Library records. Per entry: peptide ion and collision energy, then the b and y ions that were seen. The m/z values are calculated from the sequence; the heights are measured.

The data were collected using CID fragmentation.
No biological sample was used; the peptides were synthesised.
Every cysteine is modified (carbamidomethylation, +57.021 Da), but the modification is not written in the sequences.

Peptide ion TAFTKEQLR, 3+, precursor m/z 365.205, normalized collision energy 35
173.092 100 b2
175.119 2 y1
273.156 1 y4++
275.155 5 b5++
288.203 2 y2
320.160 7 b3
337.203 11 y5++
339.676 3 b6++
387.727 63 y6++
403.706 1 b7++
416.262 2 y3
421.208 2 b4
496.780 47 y8++
545.304 5 y4
549.303 1 b5
673.399 3 y5
678.346 1 b6
774.447 1 y6
806.404 1 b7

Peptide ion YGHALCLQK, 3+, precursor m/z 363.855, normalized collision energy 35
138.089 1 y2++
147.113 8 y1
179.579 1 b3++
194.631 4 y3++
215.098 1 b4++
221.092 1 b2
271.640 4 b5++
274.647 8 y4++
275.171 8 y2
331.189 3 y5++
351.655 19 b6++
358.151 8 b3
388.255 32 y3
408.197 4 b7++
429.188 3 b4
435.237 2 y7++
463.747 100 y8++
472.226 5 b8++
542.272 8 b5
548.286 28 y4
661.370 2 y5
702.303 5 b6
732.407 3 y6
815.387 3 b7
926.488 1 y8

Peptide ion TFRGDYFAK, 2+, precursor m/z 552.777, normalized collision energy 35
218.150 18 y2
231.627 1 b4++
249.123 2 b2
289.140 1 b5++
322.158 1 y5++
365.218 6 y3
370.672 2 b6++
405.224 5 b3
428.719 2 y7++
444.206 2 b7++
462.246 1 b4
479.725 3 b8++
502.253 4 y8++
528.282 90 y4
577.273 100 b5
643.309 1 y5
700.330 8 y6
740.336 17 b6
856.431 2 y7
887.405 53 b7
958.442 94 b8
1003.500 1 y8

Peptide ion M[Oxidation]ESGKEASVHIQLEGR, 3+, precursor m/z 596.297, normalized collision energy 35
175.119 1 y1
181.095 1 y3++
232.140 29 y2
275.121 1 b5++
277.085 13 b2
301.666 1 y5++
358.208 3 y6++
361.183 9 y3
364.117 5 b3
375.160 3 b7++
421.139 2 b4
426.738 44 y7++
468.211 3 b9++
474.267 28 y4
476.272 7 y8++
519.788 13 y9++
536.740 73 b10++
549.234 11 b5
555.307 79 y10++
602.326 37 y5
619.828 41 y11++
657.311 23 b12++
678.276 14 b6
683.875 10 y12++
712.386 32 y13++
713.853 18 b13++
715.410 77 y6
749.313 5 b7
755.902 100 y14++
778.375 56 b14++
806.885 2 b15++
820.424 13 y15++
836.345 6 b8
852.469 19 y7
935.414 21 b9
951.537 1 y8
1038.569 4 y9
1072.473 4 b10
1109.606 1 y10
1185.557 2 b11
1238.649 1 y11

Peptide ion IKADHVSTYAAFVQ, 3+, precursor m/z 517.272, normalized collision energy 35
147.076 1 y1
242.186 1 b2
246.145 3 y2
283.158 1 b5++
332.692 1 b6++
376.208 1 b7++
393.213 1 y3
426.732 1 b8++
428.250 1 b4
464.250 1 y4
508.264 1 b9++
535.287 1 y5
543.783 1 b10++
565.309 1 b5
579.301 4 b11++
652.835 17 b12++
654.815 1 y12++
664.378 1 b6
698.351 1 y6
702.370 100 b13++
718.862 1 y13++
751.410 1 b7
799.398 1 y7
852.457 1 b8
886.430 1 y8
1015.521 1 b9
1086.558 1 b10
1304.663 1 b12

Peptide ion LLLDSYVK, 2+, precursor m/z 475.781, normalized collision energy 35
147.113 1 y1
227.175 25 b2
246.181 1 y2
306.155 1 y5++
340.259 3 b3
362.697 1 y6++
409.245 1 y3
419.239 1 y7++
455.286 1 b4
496.277 2 y4
542.318 1 b5
611.304 11 y5
705.382 1 b6
724.388 100 y6
804.450 2 b7
837.472 4 y7

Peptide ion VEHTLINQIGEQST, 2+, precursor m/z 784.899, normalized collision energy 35
229.118 1 b2
335.156 6 y3
366.177 2 b3
404.222 1 b7++
464.199 2 y4
467.225 4 b4
468.251 2 b8++
521.220 13 y5
524.793 1 b9++
553.304 2 b10++
580.309 16 b5
617.825 7 b11++
634.304 21 y6
681.854 32 b12++
693.393 54 b6
725.370 70 b13++
735.365 2 y13++
762.363 19 y7
807.436 15 b7
876.406 44 y8
935.495 34 b8
989.490 9 y9
1048.579 100 b9
1102.574 2 y10
1105.600 13 b10
1203.622 2 y11
1234.643 30 b11
1340.680 1 y12
1362.701 8 b12
1449.733 1 b13

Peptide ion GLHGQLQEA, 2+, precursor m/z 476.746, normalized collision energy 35
171.113 1 b2
183.100 1 b4++
219.098 11 y2
303.672 1 b6++
308.172 2 b3
347.156 6 y3
365.193 1 b4
367.701 7 b7++
432.222 100 b8++
448.235 1 y8++
460.240 4 y4
493.252 4 b5
588.299 1 y5
606.336 15 b6
645.320 1 y6
734.394 54 b7
782.379 1 y7
863.437 2 b8

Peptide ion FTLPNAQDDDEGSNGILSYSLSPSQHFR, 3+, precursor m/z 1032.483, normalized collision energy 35
322.187 2 y2
362.207 2 b3
386.198 5 y6++
429.714 7 y7++
459.246 5 y3
459.260 5 b4
486.257 3 y8++
529.773 7 y9++
573.303 3 b5
587.305 4 y4
611.304 12 y10++
644.340 12 b6
674.337 7 y5
711.362 25 y12++
767.904 14 y13++
771.390 99 y6
772.399 31 b7
796.415 20 y14++
853.436 15 y15++
858.422 67 y7
887.426 8 b8
925.463 38 y17++
971.506 16 y8
989.984 40 y18++
1002.453 12 b9
1047.498 23 y19++
1058.538 38 y9
1105.011 40 y20++
1117.480 8 b10
1162.525 100 y21++
1221.601 13 y10
1226.554 81 y22++
1246.522 8 b11
1262.073 60 y23++
1303.544 3 b12
1308.633 20 y11
1319.094 20 y24++
1387.631 2 b26++
1390.576 6 b13
1421.717 23 y12
1424.163 58 y26++
1504.619 6 b14
1534.801 4 y13
1561.640 6 b15
1591.823 1 y14
1674.724 5 b16
1705.866 2 y15
1787.808 4 b17
1978.962 2 y18